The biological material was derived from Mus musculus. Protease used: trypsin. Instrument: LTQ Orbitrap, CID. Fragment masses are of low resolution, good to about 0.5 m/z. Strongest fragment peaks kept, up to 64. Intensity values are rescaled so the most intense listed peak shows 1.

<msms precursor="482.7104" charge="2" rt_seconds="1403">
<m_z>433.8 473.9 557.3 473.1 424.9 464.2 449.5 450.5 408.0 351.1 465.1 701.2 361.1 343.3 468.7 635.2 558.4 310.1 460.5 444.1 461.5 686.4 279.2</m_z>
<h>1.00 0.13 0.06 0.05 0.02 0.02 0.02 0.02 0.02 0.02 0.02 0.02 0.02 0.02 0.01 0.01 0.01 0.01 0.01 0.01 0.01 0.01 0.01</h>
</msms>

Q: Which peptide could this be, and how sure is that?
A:
1. T(ph)PEPVEGR 99%

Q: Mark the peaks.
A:
  557.3 y5
  310.1 b3-98
  433.8 prec-98^2
  473.9 prec-18^2
  558.4 y5 iso1

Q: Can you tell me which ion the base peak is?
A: mz=433.8; ion=prec-98^2; description=the whole peptide after loss of phosphoric acid

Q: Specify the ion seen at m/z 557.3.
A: The signal at m/z 557.3 is annotated y5: the last 5 residues (PVEGR), charge 1+.

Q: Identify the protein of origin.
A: Radial spoke head protein 3 homolog A (Rsph3a, Q3UFY4), residues 227 to 234; it is shared, with other genes numbering 1.